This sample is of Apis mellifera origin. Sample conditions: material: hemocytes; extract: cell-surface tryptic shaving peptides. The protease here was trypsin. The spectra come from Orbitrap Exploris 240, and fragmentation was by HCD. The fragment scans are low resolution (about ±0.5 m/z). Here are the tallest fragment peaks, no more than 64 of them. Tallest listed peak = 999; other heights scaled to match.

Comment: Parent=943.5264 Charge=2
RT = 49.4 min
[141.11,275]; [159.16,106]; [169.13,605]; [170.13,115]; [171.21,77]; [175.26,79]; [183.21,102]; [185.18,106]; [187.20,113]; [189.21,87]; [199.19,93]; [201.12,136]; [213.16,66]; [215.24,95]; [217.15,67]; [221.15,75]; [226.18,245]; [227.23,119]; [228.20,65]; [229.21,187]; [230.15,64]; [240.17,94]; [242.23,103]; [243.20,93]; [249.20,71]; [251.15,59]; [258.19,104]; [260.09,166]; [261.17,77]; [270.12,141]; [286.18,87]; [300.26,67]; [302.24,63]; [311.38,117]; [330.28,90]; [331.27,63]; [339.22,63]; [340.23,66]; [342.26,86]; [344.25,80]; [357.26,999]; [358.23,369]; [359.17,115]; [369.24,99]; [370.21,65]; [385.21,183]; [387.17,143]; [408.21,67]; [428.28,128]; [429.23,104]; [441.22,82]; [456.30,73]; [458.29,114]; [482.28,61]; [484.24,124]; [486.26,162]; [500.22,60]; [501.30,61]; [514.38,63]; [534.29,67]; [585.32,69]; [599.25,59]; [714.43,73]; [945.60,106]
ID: VETGVLKPGMVVTFAPAGL
How sure: 99%
Monoisotopic mass: 1885.0383 Da | Matched intensity: 33% | Order taken from the database: V1-E2, K7-F14, G18-L19
Matched peaks:
[141.11,275] unassigned; [159.16,106] unassigned; [169.13,605] unassigned; [170.13,115] unassigned; [171.21,77] unassigned; [175.26,79] unassigned; [183.21,102] unassigned; [185.18,106] unassigned; [187.20,113] unassigned; [189.21,87] y2; [199.19,93] unassigned; [201.12,136] a2; [213.16,66] unassigned; [215.24,95] unassigned; [217.15,67] unassigned; [221.15,75] unassigned; [226.18,245] unassigned; [227.23,119] unassigned; [228.20,65] unassigned; [229.21,187] b2; [230.15,64] unassigned; [240.17,94] unassigned; [242.23,103] y3-H2O; [243.20,93] unassigned; [249.20,71] unassigned; [251.15,59] unassigned; [258.19,104] unassigned; [260.09,166] y3; [261.17,77] unassigned; [270.12,141] unassigned; [286.18,87] unassigned; [300.26,67] unassigned; [302.24,63] a3; [311.38,117] unassigned; [330.28,90] b3; [331.27,63] unassigned; [339.22,63] y4-H2O; [340.23,66] y4-NH3; [342.26,86] unassigned; [344.25,80] unassigned; [357.26,999] y4; [358.23,369] unassigned; [359.17,115] unassigned; [369.24,99] b4-H2O; [370.21,65] unassigned; [385.21,183] unassigned; [387.17,143] b4; [408.21,67] unassigned; [428.28,128] y5; [429.23,104] unassigned; [441.22,82] unassigned; [456.30,73] unassigned; [458.29,114] a5; [482.28,61] unassigned; [484.24,124] unassigned; [486.26,162] b5; [500.22,60] unassigned; [501.30,61] unassigned; [514.38,63] unassigned; [534.29,67] unassigned; [585.32,69] unassigned; [599.25,59] b6; [714.43,73] unassigned; [945.60,106] unassigned